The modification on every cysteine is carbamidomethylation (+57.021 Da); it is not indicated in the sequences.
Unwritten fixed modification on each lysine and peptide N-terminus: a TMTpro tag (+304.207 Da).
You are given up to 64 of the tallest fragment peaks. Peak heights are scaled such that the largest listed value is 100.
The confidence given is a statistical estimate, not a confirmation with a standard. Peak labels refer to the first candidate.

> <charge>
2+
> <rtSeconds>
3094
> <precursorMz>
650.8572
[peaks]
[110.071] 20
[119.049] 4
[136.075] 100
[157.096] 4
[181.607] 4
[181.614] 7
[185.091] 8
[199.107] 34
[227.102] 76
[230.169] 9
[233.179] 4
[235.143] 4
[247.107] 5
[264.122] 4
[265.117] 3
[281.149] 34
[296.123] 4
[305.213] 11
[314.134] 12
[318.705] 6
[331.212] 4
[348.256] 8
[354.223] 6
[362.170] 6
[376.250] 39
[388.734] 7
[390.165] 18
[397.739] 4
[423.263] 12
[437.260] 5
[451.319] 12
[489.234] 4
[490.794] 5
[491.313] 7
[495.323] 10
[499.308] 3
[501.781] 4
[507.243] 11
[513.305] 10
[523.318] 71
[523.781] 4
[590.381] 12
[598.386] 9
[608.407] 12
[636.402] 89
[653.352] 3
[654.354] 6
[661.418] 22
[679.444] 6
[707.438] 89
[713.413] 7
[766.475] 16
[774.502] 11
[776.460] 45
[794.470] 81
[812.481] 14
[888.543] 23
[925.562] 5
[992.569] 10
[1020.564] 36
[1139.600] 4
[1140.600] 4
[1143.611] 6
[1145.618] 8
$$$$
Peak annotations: imm. Y 136.075 | SP-CO internal 157.096 | SP internal 185.091 | PE-CO internal 199.107 | PE internal 227.102 | y2+ 281.149 | SPE-H2O internal 296.123 | cleaved tag 305.213 | SPE internal 314.134 | a1+ 348.256 | b1+ 376.250 | PEY internal 390.165 | y4-H2O+ 489.234 | a2+ 495.323 | y4+ 507.243 | b2+ 523.318 | a3+ 608.407 | b3+ 636.402 | a4+ 679.444 | b4+ 707.438 | a5+ 766.475 | b5-H2O+ 776.460 | b5+ 794.470 | a7+ 992.569 | b7+ 1020.564
Candidate peptides:
1. AFLASPEYV, 0.99
Mods: only the fixed ones
Formula: C56[13C]7H94N10[15N]2O17
Calculated monoisotopic mass: 1299.7035 Da
Share of listed intensity explained: 74%
Cleavages seen: 6 of 8
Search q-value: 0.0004
Neutral mass: 1299.700 Da

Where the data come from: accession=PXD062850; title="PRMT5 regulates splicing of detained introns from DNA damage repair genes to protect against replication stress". The biological material was derived from Homo sapiens. Recorded for this sample: material: Merkel cell carcinoma cells. The protease used was trypsin. Instrument: Orbitrap Eclipse, HCD.